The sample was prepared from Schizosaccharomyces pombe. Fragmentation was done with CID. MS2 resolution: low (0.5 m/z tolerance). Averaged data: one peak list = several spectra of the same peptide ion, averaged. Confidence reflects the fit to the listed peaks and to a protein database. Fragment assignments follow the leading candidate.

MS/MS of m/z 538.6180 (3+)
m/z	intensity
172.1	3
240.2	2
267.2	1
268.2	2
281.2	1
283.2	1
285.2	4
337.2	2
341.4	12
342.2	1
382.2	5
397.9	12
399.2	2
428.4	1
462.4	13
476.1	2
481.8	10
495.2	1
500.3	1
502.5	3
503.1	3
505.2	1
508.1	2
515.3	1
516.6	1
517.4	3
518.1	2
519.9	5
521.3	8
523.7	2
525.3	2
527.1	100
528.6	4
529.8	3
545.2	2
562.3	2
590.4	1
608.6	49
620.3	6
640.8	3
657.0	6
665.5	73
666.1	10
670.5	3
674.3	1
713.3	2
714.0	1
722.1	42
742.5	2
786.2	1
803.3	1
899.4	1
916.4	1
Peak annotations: 527.1 -> y9 2+; 665.5 -> y11 2+; 608.6 -> y10 2+; 722.1 -> y12 2+; 462.4 -> y8 2+; 397.9 -> y7 2+; 341.4 -> y6 2+; 481.8 -> y12 3+; 382.2 -> b4-NH3; 519.9 -> y13 3+; 285.2 -> b3; 172.1 -> b2; 545.2 -> b5-NH3
Potential peptides:
1) GNLNYEEIPRPGVR [secure]
Share of listed intensity explained: 78%
Cleavages seen: 8 of 13
Protein: Fatty acid synthase subunit alpha (fas2, Q10289)
Location: 503-516
Order not shown by the fragments: P9-R14